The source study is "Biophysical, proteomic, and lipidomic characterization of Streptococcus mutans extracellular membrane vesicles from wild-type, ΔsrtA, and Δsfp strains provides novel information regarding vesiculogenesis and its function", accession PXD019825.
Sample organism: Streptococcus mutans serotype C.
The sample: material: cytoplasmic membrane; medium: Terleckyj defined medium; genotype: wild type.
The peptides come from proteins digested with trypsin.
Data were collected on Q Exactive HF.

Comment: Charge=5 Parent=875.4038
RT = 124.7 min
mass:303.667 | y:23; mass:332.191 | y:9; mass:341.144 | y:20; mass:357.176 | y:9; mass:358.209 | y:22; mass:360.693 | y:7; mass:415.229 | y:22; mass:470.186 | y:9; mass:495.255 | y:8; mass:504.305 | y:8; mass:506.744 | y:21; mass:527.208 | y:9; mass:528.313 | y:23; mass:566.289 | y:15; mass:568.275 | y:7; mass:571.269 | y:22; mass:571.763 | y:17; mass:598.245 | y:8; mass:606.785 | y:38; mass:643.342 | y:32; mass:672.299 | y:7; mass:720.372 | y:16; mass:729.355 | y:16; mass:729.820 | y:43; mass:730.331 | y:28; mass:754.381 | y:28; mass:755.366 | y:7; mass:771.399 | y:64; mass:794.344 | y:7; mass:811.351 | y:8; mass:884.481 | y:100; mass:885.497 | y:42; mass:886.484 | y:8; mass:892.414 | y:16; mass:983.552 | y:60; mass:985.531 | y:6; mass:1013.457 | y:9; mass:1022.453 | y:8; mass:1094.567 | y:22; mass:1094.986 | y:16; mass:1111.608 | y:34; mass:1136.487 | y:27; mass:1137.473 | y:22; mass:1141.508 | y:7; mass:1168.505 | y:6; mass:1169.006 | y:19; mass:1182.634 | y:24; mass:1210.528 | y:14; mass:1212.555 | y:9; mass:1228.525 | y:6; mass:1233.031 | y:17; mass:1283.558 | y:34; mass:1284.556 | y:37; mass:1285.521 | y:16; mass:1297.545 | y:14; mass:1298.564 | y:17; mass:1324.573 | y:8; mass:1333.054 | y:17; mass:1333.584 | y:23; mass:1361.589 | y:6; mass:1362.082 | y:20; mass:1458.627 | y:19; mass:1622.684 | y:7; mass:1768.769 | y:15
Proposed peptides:
1. RLPHTDYEEAMDYFKEYFEEAGPENEAQVIQDLGNPK, 0.99
Modified residues: none | Elemental formula: C194H282N48O66S | Species: Streptococcus mutans | Measured neutral mass: 4371.983 Da | Order taken from the database: R1-H4, T5-D6, Y7-E8, K15-E16, A21-G22, P23-E26, N35-K37
Annotation: 341.14 PEN internal, 357.18 IQD internal, 358.21 y3, 360.69 b6^2+, 415.23 y4, 470.19 PENE internal, 504.31 b4, 506.74 b8^2+, 528.31 y5, 568.28 YFKE internal, 571.27 b9^2+, 606.79 b10^2+, 643.34 y6, 672.30 b11^2+, 720.37 b6, 729.82 b12^2+, 730.33 b17^3+, 754.38 y7-NH3, 771.40 y7, 811.35 b13^2+, 884.48 y8, 983.55 y9, 1013.46 b16^2+, 1094.57 y10-NH3, 1094.99 b17^2+, 1111.61 y10, 1141.51 b9, 1168.51 b18^2+, 1182.63 y11, 1212.56 b10, 1233.03 b19^2+, 1297.55 b20^2+, 1324.57 b21-NH3^2+, 1361.59 b22^2+, 1458.63 b12, 1622.68 b27-H2O^2+, 1768.77 b14
Looks chimeric with: MYESSPVAFDTIFDEYYAYGQK (3+), giving 332.19 y3, 495.26 y4, 566.29 y5, 729.36 y6, 892.41 y7, 1136.49 y9, 1228.53 b11, 1283.56 y10